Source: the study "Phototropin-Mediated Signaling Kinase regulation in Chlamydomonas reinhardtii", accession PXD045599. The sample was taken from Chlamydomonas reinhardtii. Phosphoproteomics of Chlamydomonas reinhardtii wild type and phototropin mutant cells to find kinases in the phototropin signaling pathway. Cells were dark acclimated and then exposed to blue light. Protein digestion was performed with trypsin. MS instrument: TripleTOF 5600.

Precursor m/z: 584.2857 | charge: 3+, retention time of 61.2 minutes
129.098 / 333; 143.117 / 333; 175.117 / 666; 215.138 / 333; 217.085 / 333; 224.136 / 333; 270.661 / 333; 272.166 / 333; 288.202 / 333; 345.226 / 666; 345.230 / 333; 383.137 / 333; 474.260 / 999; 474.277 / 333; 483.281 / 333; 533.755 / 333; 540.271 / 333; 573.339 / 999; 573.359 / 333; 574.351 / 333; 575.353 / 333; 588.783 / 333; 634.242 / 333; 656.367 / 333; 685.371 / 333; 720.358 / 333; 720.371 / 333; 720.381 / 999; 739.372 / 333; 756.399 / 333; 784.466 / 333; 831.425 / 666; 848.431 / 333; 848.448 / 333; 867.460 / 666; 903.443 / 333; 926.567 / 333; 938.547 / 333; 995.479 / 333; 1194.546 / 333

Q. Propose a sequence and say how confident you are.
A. VGITDAQAM(ox)QM(ox)VEGLR (99%)

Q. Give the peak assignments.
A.
ion	m/z
y4	474.260
y5	573.339
y1	175.117
y3	345.226
y2	288.202
y9^2	533.755
y10-H2O^2	588.783
y6	720.371
b8-NH3	739.372
b8	756.399
y7	848.431
y8	995.479
y10	1194.546

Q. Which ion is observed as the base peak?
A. Peak m/z 474.260 -> y4: the last 4 residues (EGLR), charge 1+.